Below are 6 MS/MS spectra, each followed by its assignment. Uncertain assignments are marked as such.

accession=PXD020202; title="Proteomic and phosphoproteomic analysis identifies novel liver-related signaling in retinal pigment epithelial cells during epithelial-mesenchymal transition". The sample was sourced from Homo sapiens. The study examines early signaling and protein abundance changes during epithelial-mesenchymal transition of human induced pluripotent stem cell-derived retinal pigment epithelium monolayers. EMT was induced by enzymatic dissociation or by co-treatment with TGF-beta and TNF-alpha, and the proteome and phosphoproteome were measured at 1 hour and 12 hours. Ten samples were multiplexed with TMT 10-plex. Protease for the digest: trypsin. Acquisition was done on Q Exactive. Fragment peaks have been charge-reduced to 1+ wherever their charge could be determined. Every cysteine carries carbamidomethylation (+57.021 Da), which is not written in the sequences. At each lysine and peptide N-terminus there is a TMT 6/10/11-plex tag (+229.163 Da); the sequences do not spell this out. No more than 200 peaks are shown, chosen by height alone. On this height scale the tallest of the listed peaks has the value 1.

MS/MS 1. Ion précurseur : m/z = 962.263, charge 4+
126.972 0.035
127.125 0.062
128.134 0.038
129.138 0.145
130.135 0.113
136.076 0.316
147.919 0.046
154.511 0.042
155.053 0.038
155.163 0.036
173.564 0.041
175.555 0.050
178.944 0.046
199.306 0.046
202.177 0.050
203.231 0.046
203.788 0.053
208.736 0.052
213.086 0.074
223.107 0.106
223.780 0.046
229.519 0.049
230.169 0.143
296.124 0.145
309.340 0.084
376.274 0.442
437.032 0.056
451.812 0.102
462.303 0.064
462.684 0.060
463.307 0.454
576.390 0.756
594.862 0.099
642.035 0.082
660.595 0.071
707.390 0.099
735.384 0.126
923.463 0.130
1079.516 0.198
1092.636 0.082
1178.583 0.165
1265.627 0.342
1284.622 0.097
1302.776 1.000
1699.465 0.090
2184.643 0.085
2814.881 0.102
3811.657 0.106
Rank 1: YSLNTDSSVSYIDSAVISPDTVPLGTGTSILSK, 60%; or anything else, 40%
Peaks accounted for:
m/z 376.274: y1
m/z 463.307: y2
m/z 576.390: y3
m/z 1092.636: y9
m/z 1302.776: y11
m/z 707.390: b4
m/z 923.463: b6
m/z 1079.516: b8-H2O
m/z 1178.583: b9-H2O
m/z 1265.627: b10-H2O
m/z 213.086: PD internal
m/z 136.076: Imm-Y
m/z 230.169: cleaved tag
m/z 127.125: tag reporter
m/z 128.134: tag reporter
m/z 129.138: tag reporter
m/z 130.135: tag reporter

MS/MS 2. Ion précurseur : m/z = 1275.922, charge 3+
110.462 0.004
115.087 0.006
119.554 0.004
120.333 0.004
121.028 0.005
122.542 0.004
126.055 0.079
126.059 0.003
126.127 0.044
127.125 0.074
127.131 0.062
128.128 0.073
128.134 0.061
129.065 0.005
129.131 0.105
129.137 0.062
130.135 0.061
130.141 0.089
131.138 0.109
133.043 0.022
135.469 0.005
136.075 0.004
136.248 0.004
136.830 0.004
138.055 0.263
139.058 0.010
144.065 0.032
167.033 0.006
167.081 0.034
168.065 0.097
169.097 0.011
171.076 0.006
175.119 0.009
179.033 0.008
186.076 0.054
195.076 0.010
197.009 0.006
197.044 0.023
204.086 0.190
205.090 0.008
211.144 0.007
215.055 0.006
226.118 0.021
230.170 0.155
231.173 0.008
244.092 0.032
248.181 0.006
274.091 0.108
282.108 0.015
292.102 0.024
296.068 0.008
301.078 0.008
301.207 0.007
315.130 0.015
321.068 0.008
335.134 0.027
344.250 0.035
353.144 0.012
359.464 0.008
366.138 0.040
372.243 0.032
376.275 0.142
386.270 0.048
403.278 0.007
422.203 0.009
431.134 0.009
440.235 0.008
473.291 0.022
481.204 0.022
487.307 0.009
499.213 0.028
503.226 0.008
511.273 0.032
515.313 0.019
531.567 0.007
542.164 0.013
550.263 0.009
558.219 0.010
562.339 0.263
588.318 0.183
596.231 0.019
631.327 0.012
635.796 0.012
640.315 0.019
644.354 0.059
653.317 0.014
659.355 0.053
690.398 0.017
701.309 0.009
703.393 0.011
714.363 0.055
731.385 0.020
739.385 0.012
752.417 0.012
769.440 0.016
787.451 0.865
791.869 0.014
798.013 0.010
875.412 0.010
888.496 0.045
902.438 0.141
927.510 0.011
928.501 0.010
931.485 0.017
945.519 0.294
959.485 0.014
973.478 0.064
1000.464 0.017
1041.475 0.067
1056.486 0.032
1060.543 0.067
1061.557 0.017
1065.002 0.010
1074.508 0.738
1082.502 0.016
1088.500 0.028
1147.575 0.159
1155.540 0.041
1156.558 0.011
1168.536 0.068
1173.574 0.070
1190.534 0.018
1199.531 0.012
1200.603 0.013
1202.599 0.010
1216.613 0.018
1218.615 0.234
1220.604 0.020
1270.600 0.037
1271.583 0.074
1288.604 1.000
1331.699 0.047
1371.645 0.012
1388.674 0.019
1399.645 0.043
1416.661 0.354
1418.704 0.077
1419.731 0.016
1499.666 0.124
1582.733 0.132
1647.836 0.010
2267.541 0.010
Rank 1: REESPMDVDQPS(ph)PSAQDTQSIASDGTPQGEK, 98%
Formula: C148[13C]8H252N41[15N]2O64PS
Peaks accounted for:
m/z 376.275: y1
m/z 562.339: y3
m/z 690.398: y4
m/z 787.451: y5
m/z 888.496: y6
m/z 945.519: y7
m/z 1060.543: y8
m/z 1147.575: y9
m/z 1218.615: y10
m/z 1331.699: y11
m/z 1647.836: y14
m/z 1499.666: y26++
m/z 386.270: b1
m/z 515.313: b2
m/z 644.354: b3
m/z 731.385: b4
m/z 959.485: b6
m/z 1074.508: b7
m/z 1173.574: b8
m/z 1288.604: b9
m/z 1416.661: b10
m/z 487.307: y2-H2O
m/z 769.440: y5-H2O
m/z 927.510: y7-H2O
m/z 1200.603: y10-H2O
m/z 1065.002: y19-NH3++
m/z 714.363: b4-NH3
m/z 1156.558: b8-NH3
m/z 1270.600: b9-H2O
m/z 1271.583: b9-NH3
m/z 635.796: b9-H2O++
m/z 1399.645: b10-NH3
m/z 1582.733: b12-H3PO4
m/z 791.869: b12-H3PO4++
m/z 703.393: a4
m/z 931.485: a6
m/z 1388.674: a10
m/z 226.118: QP internal
m/z 244.092: DQ internal
m/z 315.130: AQD internal
m/z 499.213: PSAQD internal
m/z 558.219: PMDVD internal
m/z 230.170: cleaved tag
m/z 126.127: tag reporter
m/z 127.125: tag reporter
m/z 127.131: tag reporter
m/z 128.128: tag reporter
m/z 128.134: tag reporter
m/z 129.131: tag reporter
m/z 129.137: tag reporter
m/z 130.135: tag reporter
m/z 130.141: tag reporter
m/z 131.138: tag reporter
m/z 231.173: cleaved tag M+1

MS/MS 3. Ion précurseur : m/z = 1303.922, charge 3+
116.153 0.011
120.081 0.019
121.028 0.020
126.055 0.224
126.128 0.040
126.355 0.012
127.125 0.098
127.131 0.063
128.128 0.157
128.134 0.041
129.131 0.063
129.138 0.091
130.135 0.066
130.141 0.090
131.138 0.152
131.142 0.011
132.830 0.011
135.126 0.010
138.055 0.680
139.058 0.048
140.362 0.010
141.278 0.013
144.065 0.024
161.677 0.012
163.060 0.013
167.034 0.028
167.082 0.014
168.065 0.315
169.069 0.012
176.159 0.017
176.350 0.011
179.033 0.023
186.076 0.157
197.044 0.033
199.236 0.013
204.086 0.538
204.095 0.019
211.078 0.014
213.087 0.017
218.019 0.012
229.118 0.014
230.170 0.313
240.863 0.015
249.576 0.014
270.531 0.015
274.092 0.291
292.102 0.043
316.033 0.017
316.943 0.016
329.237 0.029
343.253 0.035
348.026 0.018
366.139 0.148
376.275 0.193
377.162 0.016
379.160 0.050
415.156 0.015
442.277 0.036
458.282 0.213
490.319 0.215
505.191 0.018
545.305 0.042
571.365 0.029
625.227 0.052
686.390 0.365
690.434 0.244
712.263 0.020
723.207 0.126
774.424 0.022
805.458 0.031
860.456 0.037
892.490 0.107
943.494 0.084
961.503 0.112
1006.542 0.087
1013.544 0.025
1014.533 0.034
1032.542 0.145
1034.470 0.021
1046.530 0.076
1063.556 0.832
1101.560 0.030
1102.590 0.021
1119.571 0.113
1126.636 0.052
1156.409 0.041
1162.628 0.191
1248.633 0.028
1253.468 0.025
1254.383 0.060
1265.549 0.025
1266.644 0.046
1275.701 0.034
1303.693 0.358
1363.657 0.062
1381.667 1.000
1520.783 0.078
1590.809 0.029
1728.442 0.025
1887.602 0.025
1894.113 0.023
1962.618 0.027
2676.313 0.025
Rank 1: LDLDSSTASFDPPSDMDS(ph)EAEDLVGNSDSLNK, 50%; or LDLDSSTASFDPPS(ph)DMDSEAEDLVGNSDSLNK, 50%
The fragments leave the site open.
Peaks accounted for for the first candidate:
m/z 376.275: y1
m/z 490.319: y2
m/z 690.434: y4
m/z 805.458: y5
m/z 892.490: y6
m/z 1006.542: y7
m/z 1063.556: y8
m/z 1162.628: y9
m/z 1275.701: y10
m/z 1590.809: y13
m/z 343.253: b1
m/z 458.282: b2
m/z 571.365: b3
m/z 686.390: b4
m/z 860.456: b6
m/z 961.503: b7
m/z 1032.542: b8
m/z 1119.571: b9
m/z 1266.644: b10
m/z 1381.667: b11
m/z 1046.530: y8-NH3
m/z 943.494: b7-H2O
m/z 1014.533: b8-H2O
m/z 1101.560: b9-H2O
m/z 1248.633: b10-H2O
m/z 1363.657: b11-H2O
m/z 213.087: DP internal
m/z 229.118: DL internal
m/z 120.081: Imm-F
m/z 230.170: cleaved tag
m/z 126.128: tag reporter
m/z 127.125: tag reporter
m/z 127.131: tag reporter
m/z 128.128: tag reporter
m/z 128.134: tag reporter
m/z 129.131: tag reporter
m/z 129.138: tag reporter
m/z 130.135: tag reporter
m/z 130.141: tag reporter
m/z 131.138: tag reporter
m/z 131.142: tag reporter

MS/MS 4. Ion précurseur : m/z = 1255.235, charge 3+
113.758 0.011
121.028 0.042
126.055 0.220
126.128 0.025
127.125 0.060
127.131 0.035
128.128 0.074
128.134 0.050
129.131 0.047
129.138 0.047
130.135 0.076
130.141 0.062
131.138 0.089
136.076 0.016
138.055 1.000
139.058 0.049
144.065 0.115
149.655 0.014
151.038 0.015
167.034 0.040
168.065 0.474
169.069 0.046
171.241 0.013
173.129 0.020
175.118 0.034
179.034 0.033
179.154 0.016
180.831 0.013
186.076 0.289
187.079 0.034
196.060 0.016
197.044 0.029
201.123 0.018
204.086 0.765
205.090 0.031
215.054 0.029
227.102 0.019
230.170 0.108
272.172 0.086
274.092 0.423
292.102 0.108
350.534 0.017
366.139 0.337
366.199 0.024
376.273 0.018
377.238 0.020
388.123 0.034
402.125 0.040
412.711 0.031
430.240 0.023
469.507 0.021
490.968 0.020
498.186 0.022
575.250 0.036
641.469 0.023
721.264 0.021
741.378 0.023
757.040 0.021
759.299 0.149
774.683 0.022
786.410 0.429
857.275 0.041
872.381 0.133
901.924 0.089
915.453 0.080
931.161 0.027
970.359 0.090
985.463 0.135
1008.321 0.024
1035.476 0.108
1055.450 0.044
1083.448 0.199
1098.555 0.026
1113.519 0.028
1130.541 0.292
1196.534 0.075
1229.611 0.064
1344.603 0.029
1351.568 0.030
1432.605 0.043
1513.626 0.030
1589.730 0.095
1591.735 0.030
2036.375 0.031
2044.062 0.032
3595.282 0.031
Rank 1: DDDS(ph)DLILNDGDISLTYGDSTVNTEPATSSAPR, 90%
Formula: C150[13C]4H245N39[15N]O67P
Peaks accounted for:
m/z 175.118: y1
m/z 272.172: y2
m/z 430.240: y4
m/z 786.410: y8
m/z 915.453: y9
m/z 1130.541: y11
m/z 1229.611: y12
m/z 1589.730: y16
m/z 575.250: b3
m/z 857.275: b5
m/z 970.359: b6
m/z 1083.448: b7
m/z 1196.534: b8
m/z 1113.519: y11-NH3
m/z 759.299: b5-H3PO4
m/z 872.381: b6-H3PO4
m/z 985.463: b7-H3PO4
m/z 1098.555: b8-H3PO4
m/z 1055.450: a7
m/z 402.125: NDGD internal
m/z 136.076: Imm-Y
m/z 230.170: cleaved tag
m/z 126.128: tag reporter
m/z 127.125: tag reporter
m/z 127.131: tag reporter
m/z 128.128: tag reporter
m/z 128.134: tag reporter
m/z 129.131: tag reporter
m/z 129.138: tag reporter
m/z 130.135: tag reporter
m/z 130.141: tag reporter
m/z 131.138: tag reporter

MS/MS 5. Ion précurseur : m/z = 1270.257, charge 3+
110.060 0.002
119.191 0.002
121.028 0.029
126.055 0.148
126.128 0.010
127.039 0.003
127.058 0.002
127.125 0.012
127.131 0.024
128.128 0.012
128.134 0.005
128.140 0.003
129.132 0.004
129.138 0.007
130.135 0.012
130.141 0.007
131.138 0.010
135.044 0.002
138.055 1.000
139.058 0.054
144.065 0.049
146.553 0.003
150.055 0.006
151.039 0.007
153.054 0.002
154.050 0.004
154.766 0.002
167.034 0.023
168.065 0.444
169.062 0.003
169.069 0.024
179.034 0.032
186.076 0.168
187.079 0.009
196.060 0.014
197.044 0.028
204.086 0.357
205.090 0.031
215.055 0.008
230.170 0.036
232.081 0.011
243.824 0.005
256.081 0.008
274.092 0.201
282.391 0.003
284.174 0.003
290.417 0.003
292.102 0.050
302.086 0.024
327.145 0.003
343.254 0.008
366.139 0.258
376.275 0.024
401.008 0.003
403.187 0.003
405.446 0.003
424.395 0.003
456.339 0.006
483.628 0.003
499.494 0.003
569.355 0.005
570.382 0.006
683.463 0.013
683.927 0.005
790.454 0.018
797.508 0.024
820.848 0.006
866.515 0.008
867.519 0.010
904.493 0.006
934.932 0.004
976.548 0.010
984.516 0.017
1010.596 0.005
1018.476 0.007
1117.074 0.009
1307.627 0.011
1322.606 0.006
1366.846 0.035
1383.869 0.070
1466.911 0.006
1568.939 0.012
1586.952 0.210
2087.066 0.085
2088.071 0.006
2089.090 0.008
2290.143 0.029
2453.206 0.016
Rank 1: LISMETS(ph)SSSDDSCDSFASDNFANTKPK, 10%; or LISMET(ph)SSSSDDSCDSFASDNFANTKPK, 5%; or LISMETSS(ph)SSDDSCDSFASDNFANTKPK, 5%; or LISMETSSS(ph)SDDSCDSFASDNFANTKPK, 5%; or anything else, 75%
The fragments leave the site open.
Peaks accounted for for the first candidate:
m/z 376.275: y1
m/z 790.454: y10++
m/z 343.254: b1
m/z 456.339: b2
m/z 904.493: b6
m/z 230.170: cleaved tag
m/z 126.128: tag reporter
m/z 127.125: tag reporter
m/z 127.131: tag reporter
m/z 128.128: tag reporter
m/z 128.134: tag reporter
m/z 128.140: tag reporter
m/z 129.132: tag reporter
m/z 129.138: tag reporter
m/z 130.135: tag reporter
m/z 130.141: tag reporter
m/z 131.138: tag reporter

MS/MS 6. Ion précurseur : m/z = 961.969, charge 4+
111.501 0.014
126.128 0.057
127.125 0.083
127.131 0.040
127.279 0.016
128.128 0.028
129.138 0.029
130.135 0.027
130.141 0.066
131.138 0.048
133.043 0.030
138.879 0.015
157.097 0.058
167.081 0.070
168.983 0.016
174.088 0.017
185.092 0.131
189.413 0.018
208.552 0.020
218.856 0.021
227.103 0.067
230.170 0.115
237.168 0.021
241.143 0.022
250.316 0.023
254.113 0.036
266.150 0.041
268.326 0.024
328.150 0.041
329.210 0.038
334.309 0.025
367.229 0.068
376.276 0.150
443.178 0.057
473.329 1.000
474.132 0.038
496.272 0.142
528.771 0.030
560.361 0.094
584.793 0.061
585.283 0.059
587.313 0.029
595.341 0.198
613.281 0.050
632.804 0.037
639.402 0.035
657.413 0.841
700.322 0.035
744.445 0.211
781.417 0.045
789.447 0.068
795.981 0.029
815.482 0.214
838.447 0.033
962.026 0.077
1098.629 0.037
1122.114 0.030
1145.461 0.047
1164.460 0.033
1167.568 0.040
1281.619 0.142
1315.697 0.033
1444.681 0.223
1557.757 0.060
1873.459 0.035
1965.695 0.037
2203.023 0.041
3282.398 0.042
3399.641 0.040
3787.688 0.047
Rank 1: HEVWGSNQNYICNTDPETDGLSPSVASPSPK, 99%
Formula: C160[13C]8H256N42[15N]2O57S
Peaks accounted for:
m/z 376.276: y1
m/z 473.329: y2
m/z 237.168: y2++
m/z 560.361: y3
m/z 657.413: y4
m/z 329.210: y4++
m/z 744.445: y5
m/z 815.482: y6
m/z 1098.629: y9
m/z 367.229: b1
m/z 496.272: b2
m/z 595.341: b3
m/z 781.417: b4
m/z 838.447: b5
m/z 1167.568: b8
m/z 1281.619: b9
m/z 1444.681: b10
m/z 1557.757: b11
m/z 639.402: y4-H2O
m/z 632.804: b9-NH3++
m/z 157.097: SP-CO internal
m/z 167.081: SP-H2O internal
m/z 185.092: SP internal
m/z 227.103: PE internal
m/z 328.150: PET internal
m/z 443.178: TDPE internal
m/z 613.281: PETDGL internal
m/z 133.043: Imm-C(cam)
m/z 230.170: cleaved tag
m/z 126.128: tag reporter
m/z 127.125: tag reporter
m/z 127.131: tag reporter
m/z 128.128: tag reporter
m/z 129.138: tag reporter
m/z 130.135: tag reporter
m/z 130.141: tag reporter
m/z 131.138: tag reporter